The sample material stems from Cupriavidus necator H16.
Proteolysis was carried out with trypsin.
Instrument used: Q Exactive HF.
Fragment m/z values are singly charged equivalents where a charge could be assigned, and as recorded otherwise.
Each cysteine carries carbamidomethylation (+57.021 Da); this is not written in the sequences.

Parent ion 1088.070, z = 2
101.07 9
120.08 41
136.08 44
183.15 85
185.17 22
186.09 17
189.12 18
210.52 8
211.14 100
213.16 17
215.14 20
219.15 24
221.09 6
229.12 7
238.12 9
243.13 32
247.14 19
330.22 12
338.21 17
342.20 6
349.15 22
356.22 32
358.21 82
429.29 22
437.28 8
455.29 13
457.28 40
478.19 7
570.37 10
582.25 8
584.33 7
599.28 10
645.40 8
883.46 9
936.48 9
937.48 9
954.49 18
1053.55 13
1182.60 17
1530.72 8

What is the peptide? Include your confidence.
EILVENGQAVEYGQPLFVIG
How sure: 99%

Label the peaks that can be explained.
101.07 immonium Q
120.08 immonium F
136.08 immonium Y
189.12 y2
215.14 a2
243.13 b2
338.21 b3-H2O
342.20 internal LVE
349.15 internal YGQ
356.22 b3
358.21 internal PLF
437.28 b4-H2O
455.29 b4
457.28 internal PLFV
478.19 internal EYGQ
570.37 internal PLFVI
584.33 b5
645.40 y6
883.46 b8
936.48 b9-H2O
937.48 b9-NH3
954.49 b9
1053.55 b10
1182.60 b11

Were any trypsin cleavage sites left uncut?
Zero.

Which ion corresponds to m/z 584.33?
The peak at m/z 584.33 is assigned to b5, which represents the first 5 residues (EILVE), charge 1+.

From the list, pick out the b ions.
b2, b3, b4, b5, b8, b9, b10 and b11.

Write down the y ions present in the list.
y2 and y6.